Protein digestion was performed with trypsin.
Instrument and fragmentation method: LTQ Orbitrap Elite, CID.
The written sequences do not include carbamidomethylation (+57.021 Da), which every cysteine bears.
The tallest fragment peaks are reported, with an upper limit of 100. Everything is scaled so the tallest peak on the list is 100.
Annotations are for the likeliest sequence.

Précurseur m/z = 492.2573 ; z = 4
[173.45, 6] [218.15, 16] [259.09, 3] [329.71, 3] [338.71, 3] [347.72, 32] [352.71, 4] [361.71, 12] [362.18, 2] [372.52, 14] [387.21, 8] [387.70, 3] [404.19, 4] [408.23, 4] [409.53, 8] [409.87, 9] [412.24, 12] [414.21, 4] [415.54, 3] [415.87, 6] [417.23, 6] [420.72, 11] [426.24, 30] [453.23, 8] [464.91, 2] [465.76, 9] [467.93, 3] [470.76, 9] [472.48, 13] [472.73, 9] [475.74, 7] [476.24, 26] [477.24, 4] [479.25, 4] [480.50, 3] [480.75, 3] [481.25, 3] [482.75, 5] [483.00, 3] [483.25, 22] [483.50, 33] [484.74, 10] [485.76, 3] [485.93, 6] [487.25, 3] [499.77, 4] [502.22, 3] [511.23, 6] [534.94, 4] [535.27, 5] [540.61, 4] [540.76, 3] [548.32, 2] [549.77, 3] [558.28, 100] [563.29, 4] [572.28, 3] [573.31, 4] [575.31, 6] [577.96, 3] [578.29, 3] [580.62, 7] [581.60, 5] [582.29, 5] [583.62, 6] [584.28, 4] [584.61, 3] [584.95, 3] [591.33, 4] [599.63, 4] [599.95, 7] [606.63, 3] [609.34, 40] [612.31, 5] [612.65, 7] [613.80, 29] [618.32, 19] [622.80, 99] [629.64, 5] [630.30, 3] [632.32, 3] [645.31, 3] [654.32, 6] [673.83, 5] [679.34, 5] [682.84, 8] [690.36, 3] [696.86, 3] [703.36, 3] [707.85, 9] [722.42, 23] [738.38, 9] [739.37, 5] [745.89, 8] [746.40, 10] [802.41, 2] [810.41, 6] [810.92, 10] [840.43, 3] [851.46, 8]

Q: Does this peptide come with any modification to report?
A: No modifications to list.

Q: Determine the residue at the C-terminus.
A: It is lysine (K).

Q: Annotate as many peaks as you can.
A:
  218.15 y2 +AK
  476.24 y4 +EE
  575.31 y5 +V
  840.43 y7 +HQ
  420.72 y7²⁺
  484.74 y8²⁺ +Q
  558.28 y9²⁺ +F
  372.52 y9³⁺
  622.80 y10²⁺ +E
  415.54 y10³⁺
  679.34 y11²⁺ +L
  453.23 y11³⁺
  707.85 y12²⁺ +G
  580.62 y15³⁺ +HST
  618.32 y16³⁺ +L
  609.34 b6
  722.42 b7 +L
  361.71 b7²⁺
  851.46 b8 +E
  426.24 b8²⁺
  499.77 b9²⁺ +F
  632.32 b11²⁺ +QH
  745.89 b13²⁺ +QV
  810.41 b14²⁺ +E
  540.61 b14³⁺
  583.62 b15³⁺ +E
  475.74 y8-H2O²⁺
  549.77 y9-NH3²⁺
  613.80 y10-H2O²⁺
  591.33 b6-H2O
  352.71 b7-H2O²⁺
  417.23 b8-H2O²⁺
  259.09 int EE
  746.40 b13²⁺+i
  810.92 b14²⁺+i

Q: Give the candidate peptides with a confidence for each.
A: ILHSTGLEFQHQVEEAK
P(correct): 99%

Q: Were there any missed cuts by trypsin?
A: No missed sites.

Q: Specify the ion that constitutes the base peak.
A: m/z 558.28 is labelled y9²⁺, which refers to the last 9 residues (FQHQVEEAK), charge 2+.